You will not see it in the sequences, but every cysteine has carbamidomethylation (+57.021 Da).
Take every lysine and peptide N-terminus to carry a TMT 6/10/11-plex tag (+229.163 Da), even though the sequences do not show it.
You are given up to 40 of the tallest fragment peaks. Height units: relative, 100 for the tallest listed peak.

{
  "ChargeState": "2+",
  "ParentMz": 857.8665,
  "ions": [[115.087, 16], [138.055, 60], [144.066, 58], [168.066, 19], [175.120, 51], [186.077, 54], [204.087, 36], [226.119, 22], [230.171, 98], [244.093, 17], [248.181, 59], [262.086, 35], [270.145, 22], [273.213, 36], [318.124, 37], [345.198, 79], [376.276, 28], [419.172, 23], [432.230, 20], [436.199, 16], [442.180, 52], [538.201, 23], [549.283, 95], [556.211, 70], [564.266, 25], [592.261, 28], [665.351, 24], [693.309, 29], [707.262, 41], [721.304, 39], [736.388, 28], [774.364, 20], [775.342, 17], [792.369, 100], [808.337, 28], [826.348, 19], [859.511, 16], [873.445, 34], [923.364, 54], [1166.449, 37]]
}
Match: DSCESN(deam)QN(deam)ITCR
Match confidence: 98%
Also possible: none in contention
Elemental formula: C62[13C]4H108N19[15N]O29S2 | Backbone bonds with an ion: 9 of 11 | Source protein: Integrin alpha-1 (Itga1, Q3V3R4) | Precursor neutral mass: 1713.718 Da | Residues the ladder does not order: Q7-N8, T10-C11
Peak assignments:
  175.120 y1
  436.199 y3
  549.283 y4
  792.369 y6
  345.198 b1
  432.230 b2
  592.261 b3
  721.304 b4
  808.337 b5
  923.364 b6
  1166.449 b8
  318.124 y2-NH3
  419.172 y3-NH3
  774.364 y6-H2O
  775.342 y6-NH3
  564.266 a3
  693.309 a4
  244.093 int(N(deam)Q)
  262.086 int(TC)
  230.171 cleaved tag

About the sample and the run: Origin (species): Mus musculus. The study examines signaling changes underlying beta-cell dysfunction in obese diabetic db/db mice and their recovery toward a normal phenotype when moved from a hyperglycemic to a euglycemic environment. Pancreatic islets from db/db and wild-type mice were profiled by TMT-based quantitative phosphoproteomics and sialylated N-glycopeptide proteomics. Sample conditions: strain: C57BL/6J; material: pancreatic islets.